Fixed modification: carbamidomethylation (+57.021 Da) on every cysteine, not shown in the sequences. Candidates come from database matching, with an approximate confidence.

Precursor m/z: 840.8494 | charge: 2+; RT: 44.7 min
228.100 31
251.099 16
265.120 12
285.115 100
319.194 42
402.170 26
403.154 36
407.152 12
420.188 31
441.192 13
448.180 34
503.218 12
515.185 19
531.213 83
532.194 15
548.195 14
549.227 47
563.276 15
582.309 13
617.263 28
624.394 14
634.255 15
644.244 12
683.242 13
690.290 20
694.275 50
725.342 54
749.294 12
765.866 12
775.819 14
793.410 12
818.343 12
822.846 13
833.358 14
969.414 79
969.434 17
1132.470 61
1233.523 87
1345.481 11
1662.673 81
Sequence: [+42.0106]-ANGYTYEDYQDTAK
Probability correct: 0.98
Competing matches: none
Modifications: acetylation on the N-terminus
Molecular formula: C73H101N17O29
Monoisotopic mass: 1679.6951 Da
Error: -6.5 ppm
Intensity explained: 67%
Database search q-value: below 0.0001
Precursor neutral mass: 1679.684 Da
Interpreted peaks: 319.194 [y3] | 725.342 [y6] | 969.414 [y8] | 1132.470 [y9] | 1233.523 [y10] | 617.263 [y10²⁺] | 228.100 [b2] | 285.115 [b3] | 448.180 [b4] | 549.227 [b5] | 690.290 [y11-NH3²⁺] | 775.819 [y13-NH3²⁺] | 531.213 [b5-H2O] | 532.194 [b5-NH3] | 694.275 [b6-H2O] | 1345.481 [b11-NH3] | 420.188 [a4] | 407.152 [int. DYQ]

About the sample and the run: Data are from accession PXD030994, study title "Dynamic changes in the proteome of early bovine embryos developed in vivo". Taxon: Bos taurus. Enzyme: trypsin. Recorded on timsTOF Pro.